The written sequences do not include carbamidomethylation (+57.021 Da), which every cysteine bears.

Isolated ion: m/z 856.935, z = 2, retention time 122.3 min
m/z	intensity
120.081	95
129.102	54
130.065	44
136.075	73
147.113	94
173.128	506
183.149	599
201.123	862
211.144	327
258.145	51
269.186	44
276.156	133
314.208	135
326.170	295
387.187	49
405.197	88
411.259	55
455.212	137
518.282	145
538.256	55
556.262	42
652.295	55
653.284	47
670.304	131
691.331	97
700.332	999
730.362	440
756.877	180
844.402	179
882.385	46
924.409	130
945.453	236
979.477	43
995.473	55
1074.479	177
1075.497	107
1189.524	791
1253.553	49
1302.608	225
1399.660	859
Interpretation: SLLPIDETNPDLEEK
Assignment confidence: 99%
Modified residues: none; Elemental formula: C74H121N17O29; Monoisotopic mass: 1711.8516 Da; Explained intensity: 88%; Source protein: Activating transcription factor 7-interacting protein 1 (ATF7IP, Q6VMQ6); Location: 456-470; Protein's organism: Homo sapiens; Stretches of unproven order: S1-L2, D6-E7, P10-D11
Ions assigned:
y1-H2O	129.10
y1	147.11
a2	173.13
int. LP-CO	183.15
b2	201.12
int. LP	211.14
y2-H2O	258.15
y2	276.16
b3	314.21
int. PID	326.17
y3-H2O	387.19
y3	405.20
b4	411.26
int. PIDE	455.21
y4	518.28
int. PIDET	556.26
int. PIDETN	670.30
y12-H2O²⁺	691.33
y12²⁺	700.33
y6	730.36
y13²⁺	756.88
y7	844.40
y8	945.45
y10	1189.52
y11	1302.61
y12	1399.66

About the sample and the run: The sample analysed here came from Homo sapiens. Note that fragmentation was by HCD.